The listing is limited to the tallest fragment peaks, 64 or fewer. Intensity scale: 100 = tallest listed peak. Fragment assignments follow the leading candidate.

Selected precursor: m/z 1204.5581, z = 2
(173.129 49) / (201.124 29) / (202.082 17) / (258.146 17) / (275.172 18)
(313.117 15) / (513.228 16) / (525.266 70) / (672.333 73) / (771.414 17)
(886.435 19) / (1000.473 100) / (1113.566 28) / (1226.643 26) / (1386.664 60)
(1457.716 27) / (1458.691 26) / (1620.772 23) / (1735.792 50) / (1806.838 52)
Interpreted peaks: 275.172 is y2 | 525.266 is y4 | 672.333 is y5 | 771.414 is y6 | 886.435 is y7 | 1000.473 is y8 | 1113.566 is y9 | 1226.643 is y10 | 1386.664 is y11 | 1457.716 is y12 | 1620.772 is y13 | 1735.792 is y14 | 1806.838 is y15 | 201.124 is b2 | 258.146 is y2-NH3 | 513.228 is b5-H2O | 173.129 is a2 | 202.082 is internal-NS
Sequence: SLENSAADYAC(cam)LINDVFSYQK
Match confidence: confident
Mods: carbamidomethylation on C11 | Explained intensity: 94% | Bond coverage: 14 of 20 | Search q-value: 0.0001

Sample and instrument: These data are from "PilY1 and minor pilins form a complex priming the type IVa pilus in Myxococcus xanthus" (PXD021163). Organism of origin: Myxococcus xanthus DK 1622. Proteins were cut into peptides with trypsin. Measurements were performed with Q Exactive as the instrument.